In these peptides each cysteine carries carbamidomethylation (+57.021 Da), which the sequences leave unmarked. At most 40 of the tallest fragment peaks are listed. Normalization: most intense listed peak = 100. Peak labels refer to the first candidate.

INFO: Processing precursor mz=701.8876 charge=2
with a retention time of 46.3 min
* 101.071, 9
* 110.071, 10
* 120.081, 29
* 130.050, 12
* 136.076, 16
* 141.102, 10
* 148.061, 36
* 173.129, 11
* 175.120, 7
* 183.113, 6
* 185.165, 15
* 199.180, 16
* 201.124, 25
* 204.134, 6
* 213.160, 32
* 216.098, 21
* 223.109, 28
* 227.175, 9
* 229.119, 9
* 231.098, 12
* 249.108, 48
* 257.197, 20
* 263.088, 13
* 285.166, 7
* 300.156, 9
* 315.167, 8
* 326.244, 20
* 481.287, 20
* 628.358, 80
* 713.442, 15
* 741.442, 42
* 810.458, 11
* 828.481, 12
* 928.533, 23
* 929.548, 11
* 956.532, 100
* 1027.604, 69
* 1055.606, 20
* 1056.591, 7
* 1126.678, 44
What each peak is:
y1 +E	148.061
y2 +T	249.108
b2 +RQ	285.166
b4 +PV	481.287
b5 +F	628.358
b6 +I	741.442
b7 +S	828.481
b8 +Q	956.532
b9 +V	1055.606
y1-H2O	130.050
y2-H2O	231.098
b7-H2O	810.458
a6	713.442
a8	928.533
a9	1027.604
int. IS-CO	173.129
int. IS-H2O	183.113
int. IS	201.124
int. SQ	216.098
int. SQV	315.167
immonium Q	101.071
immonium F	120.081
Sequence: RQPVFISQVVTE 99%
PTMs: none
Chemical formula: C63H103N17O19
Monoisotopic mass: 1401.7616 Da
Share of listed intensity explained: 69%
Bonds covered: 9 of 11
Species: Mus musculus
Order taken from the database: R1-Q2, P3-V4

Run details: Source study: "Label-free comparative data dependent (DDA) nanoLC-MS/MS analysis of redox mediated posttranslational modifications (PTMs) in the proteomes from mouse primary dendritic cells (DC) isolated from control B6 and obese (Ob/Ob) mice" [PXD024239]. The sample analysed here came from Mus musculus. The sample was digested using trypsin. Mass spectrometer: Q Exactive HF.